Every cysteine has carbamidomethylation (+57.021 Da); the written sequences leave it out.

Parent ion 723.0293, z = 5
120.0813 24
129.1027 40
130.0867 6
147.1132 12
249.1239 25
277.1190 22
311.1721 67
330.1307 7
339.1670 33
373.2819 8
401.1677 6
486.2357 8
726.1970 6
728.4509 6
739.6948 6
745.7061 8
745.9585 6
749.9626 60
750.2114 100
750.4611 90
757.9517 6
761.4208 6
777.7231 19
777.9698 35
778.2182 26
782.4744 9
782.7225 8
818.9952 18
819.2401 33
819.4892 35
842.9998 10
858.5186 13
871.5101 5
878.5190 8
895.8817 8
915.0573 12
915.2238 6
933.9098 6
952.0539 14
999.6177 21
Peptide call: [-17.0265]-QAGVFEPTIVKVKSLKFATEAAITILRIDDLIK
Confidence: 90%
Calculated monoisotopic mass: 3610.0750 Da | Mass error: +9.7 ppm | Share of listed intensity explained: 31% | Backbone bonds with an ion: 9 of 32 | Protein: T-complex protein 1 subunit alpha (TCP1, P17987) | Protein's organism: Homo sapiens | Residues whose order the peaks leave open: Q1-V4, P7-I9, V10-K16, T19-D30
Explained peaks:
120.0813 24 imm(F)
129.1027 40 y1-H2O+
130.0867 6 y1-NH3+
147.1132 12 y1+
249.1239 25 unassigned
277.1190 22 unassigned
311.1721 67 a4+
330.1307 7 unassigned
339.1670 33 b4+
373.2819 8 y3+
401.1677 6 unassigned
486.2357 8 b5+
726.1970 6 unassigned
728.4509 6 unassigned
739.6948 6 unassigned
745.7061 8 unassigned
745.9585 6 unassigned
749.9626 60 unassigned
750.2114 100 unassigned
750.4611 90 unassigned
757.9517 6 unassigned
761.4208 6 unassigned
777.7231 19 unassigned
777.9698 35 unassigned
778.2182 26 unassigned
782.4744 9 unassigned
782.7225 8 unassigned
818.9952 18 unassigned
819.2401 33 unassigned
819.4892 35 unassigned
842.9998 10 y15++
858.5186 13 unassigned
871.5101 5 unassigned
878.5190 8 y16++
895.8817 8 y24+++
915.0573 12 unassigned
915.2238 6 unassigned
933.9098 6 unassigned
952.0539 14 y17++
999.6177 21 y27+++

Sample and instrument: Biological source: Homo sapiens. The protein sample was treated with trypsin for digestion. Which fragmentation method? HCD.